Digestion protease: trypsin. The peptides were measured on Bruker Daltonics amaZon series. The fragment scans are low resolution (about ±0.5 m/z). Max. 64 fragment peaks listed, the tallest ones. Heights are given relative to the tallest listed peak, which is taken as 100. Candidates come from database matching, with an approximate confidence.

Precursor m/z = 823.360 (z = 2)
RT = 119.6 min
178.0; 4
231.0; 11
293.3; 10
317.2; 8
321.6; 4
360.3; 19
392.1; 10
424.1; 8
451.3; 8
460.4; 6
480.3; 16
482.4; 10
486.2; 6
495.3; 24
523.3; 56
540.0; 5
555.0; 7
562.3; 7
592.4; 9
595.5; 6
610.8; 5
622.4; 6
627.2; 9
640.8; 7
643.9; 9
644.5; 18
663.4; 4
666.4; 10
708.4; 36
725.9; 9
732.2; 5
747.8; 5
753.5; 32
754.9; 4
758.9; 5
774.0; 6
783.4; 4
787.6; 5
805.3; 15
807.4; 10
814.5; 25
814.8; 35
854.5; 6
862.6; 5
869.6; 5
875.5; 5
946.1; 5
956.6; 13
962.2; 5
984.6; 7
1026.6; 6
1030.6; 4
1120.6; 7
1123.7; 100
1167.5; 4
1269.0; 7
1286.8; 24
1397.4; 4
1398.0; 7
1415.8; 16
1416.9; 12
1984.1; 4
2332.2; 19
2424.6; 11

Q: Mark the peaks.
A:
mz,ion
317.2,y3
360.3,b3
480.3,y4
495.3,a4
523.3,b4
562.3,y10^2
592.4,a5
595.5,y5
643.9,y11^2
666.4,y6
708.4,y12^2
753.5,y7
774.0,y13^2
814.8,parent-H2O^2
875.5,b7-H2O
1026.6,y9
1123.7,y10
1286.8,y11
1415.8,y12
1416.9,y12 isotope

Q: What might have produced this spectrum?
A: VMEYPSWSADYGIK 0.99

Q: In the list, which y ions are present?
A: y3, y4, y5, y6, y7, y9, y10, y11, y12 and y13.

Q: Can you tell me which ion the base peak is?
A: m/z 1123.7 is due to y10, that is, the last 10 residues (PSWSADYGIK), charge 1+.

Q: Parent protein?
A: DUF4198 (dnl_49110, A0A975BBC6), residues 86 to 99.

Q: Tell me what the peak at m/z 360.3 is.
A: Peak m/z 360.3 -> b3: the first 3 residues (VME), charge 1+.